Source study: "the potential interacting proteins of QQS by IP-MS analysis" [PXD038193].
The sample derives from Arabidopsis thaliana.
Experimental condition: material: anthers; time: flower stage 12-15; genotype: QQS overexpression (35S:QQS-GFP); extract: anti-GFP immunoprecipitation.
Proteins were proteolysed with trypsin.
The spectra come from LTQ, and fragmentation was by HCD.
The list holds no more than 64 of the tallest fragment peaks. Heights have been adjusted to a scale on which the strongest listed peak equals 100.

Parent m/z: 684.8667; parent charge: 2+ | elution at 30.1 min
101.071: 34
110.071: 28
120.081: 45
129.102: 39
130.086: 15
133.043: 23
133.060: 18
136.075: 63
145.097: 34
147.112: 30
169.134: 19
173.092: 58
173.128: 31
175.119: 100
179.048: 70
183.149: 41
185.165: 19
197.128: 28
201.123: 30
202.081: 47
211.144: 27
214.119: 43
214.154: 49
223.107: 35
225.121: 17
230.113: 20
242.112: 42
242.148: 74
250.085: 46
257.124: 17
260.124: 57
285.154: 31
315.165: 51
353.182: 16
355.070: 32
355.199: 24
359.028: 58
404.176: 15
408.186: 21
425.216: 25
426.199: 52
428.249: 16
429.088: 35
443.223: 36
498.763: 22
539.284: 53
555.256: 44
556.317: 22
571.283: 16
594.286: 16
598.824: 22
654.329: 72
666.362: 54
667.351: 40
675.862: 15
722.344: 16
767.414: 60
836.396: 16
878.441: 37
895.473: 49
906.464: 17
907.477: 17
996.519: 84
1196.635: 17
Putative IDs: {"TASLTQLVENHR": "high"}
PTMs: none; Elemental formula: C57H97N19O20; Precursor mass error: +2.3 ppm; Intensity explained: 33%; Measured neutral mass: 1367.719 Da; Peptide ends: one end was not made by the enzyme; Residues the ladder does not order: T1-A2, V8-H11
Explained peaks:
101.071: 34 = immonium Q
110.071: 28 = immonium H
120.081: 45 = none
129.102: 39 = none
130.086: 15 = none
133.043: 23 = none
133.060: 18 = none
136.075: 63 = none
145.097: 34 = a2
147.112: 30 = none
169.134: 19 = none
173.092: 58 = b2
173.128: 31 = none
175.119: 100 = y1
179.048: 70 = none
183.149: 41 = none
185.165: 19 = none
197.128: 28 = none
201.123: 30 = none
202.081: 47 = none
211.144: 27 = none
214.119: 43 = none
214.154: 49 = none
223.107: 35 = none
225.121: 17 = none
230.113: 20 = none
242.112: 42 = b3-H2O
242.148: 74 = none
250.085: 46 = none
257.124: 17 = none
260.124: 57 = b3
285.154: 31 = none
315.165: 51 = none
353.182: 16 = none
355.070: 32 = none
355.199: 24 = b4-H2O
359.028: 58 = none
404.176: 15 = none
408.186: 21 = none
425.216: 25 = none
426.199: 52 = none
428.249: 16 = none
429.088: 35 = none
443.223: 36 = none
498.763: 22 = y8^2
539.284: 53 = none
555.256: 44 = none
556.317: 22 = none
571.283: 16 = none
594.286: 16 = none
598.824: 22 = y10^2
654.329: 72 = y5
666.362: 54 = none
667.351: 40 = none
675.862: 15 = precursor-H2O^2
722.344: 16 = none
767.414: 60 = y6
836.396: 16 = none
878.441: 37 = y7-NH3
895.473: 49 = y7
906.464: 17 = none
907.477: 17 = none
996.519: 84 = y8
1196.635: 17 = y10